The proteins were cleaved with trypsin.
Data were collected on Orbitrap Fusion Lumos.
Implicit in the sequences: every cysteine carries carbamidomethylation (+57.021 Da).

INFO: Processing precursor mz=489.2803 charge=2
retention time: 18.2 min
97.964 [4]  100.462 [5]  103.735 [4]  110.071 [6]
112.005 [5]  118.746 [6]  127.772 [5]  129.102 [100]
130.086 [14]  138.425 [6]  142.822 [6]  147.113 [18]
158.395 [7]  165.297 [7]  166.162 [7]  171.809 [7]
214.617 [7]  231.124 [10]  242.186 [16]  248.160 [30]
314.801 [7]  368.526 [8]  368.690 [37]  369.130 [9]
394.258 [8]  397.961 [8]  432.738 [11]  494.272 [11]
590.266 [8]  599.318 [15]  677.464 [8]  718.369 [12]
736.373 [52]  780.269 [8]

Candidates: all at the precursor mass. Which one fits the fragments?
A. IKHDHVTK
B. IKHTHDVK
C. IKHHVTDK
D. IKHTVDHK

Final answer: A, IKHDHVTK. Totals of matched b and y ions: 8 for A, 6 for B, 6 for C and 6 for D.

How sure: 0.99
Fragment annotation: 147.113 is y1, 248.160 is y2, 599.318 is y5, 736.373 is y6, 368.690 is y6++, 432.738 is y7++, 242.186 is b2, 494.272 is b4, 129.102 is y1-H2O, 130.086 is y1-NH3, 718.369 is y6-H2O, 110.071 is immonium H